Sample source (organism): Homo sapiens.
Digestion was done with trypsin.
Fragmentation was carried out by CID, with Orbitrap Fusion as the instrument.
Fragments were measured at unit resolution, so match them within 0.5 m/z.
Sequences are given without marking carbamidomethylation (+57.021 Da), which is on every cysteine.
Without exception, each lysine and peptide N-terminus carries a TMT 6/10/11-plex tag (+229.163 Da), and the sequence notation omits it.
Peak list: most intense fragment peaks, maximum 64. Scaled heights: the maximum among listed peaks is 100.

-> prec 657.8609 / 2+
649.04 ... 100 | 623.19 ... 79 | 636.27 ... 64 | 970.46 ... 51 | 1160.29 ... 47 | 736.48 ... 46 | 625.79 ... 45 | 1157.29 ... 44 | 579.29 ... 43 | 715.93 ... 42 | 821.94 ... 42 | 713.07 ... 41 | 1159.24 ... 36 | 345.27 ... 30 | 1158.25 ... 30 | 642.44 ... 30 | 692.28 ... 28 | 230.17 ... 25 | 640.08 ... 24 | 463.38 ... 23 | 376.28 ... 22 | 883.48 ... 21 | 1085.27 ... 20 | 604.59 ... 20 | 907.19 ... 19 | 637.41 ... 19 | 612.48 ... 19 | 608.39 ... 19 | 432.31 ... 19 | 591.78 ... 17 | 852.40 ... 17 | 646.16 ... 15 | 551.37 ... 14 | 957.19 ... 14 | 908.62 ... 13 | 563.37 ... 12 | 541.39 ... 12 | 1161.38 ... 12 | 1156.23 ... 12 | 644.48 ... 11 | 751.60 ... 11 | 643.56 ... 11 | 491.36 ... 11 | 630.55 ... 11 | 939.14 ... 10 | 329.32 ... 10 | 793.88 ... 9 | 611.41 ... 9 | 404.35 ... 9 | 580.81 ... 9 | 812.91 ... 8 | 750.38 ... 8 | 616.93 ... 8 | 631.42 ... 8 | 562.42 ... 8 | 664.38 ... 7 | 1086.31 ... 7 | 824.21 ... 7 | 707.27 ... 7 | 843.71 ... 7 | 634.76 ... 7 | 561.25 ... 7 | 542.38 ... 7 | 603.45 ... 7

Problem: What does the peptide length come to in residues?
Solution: 7 residues in total.

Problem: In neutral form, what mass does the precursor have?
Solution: 1313.707 Da, obtained as 2 × (m/z − 1.00728).

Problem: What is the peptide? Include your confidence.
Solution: DSFICSK (near certain)

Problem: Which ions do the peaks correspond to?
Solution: y1 = 376.28, y2 = 463.38, y3 = 623.19, y4 = 736.48, y5 = 883.48, y6 = 970.46, b1 = 345.27, b2 = 432.31, b3 = 579.29, b4 = 692.28, b5 = 852.40, b3-H2O = 561.25, b3-NH3 = 562.42, a2 = 404.35, a3 = 551.37, a4 = 664.38, prec-H2O++ = 649.04

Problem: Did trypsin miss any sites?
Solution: Missed sites: 0.

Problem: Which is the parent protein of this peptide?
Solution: Mast/stem cell growth factor receptor Kit (KIT, P10721), residues 687 to 693.

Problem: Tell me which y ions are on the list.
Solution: y1, y2, y3, y4, y5 and y6.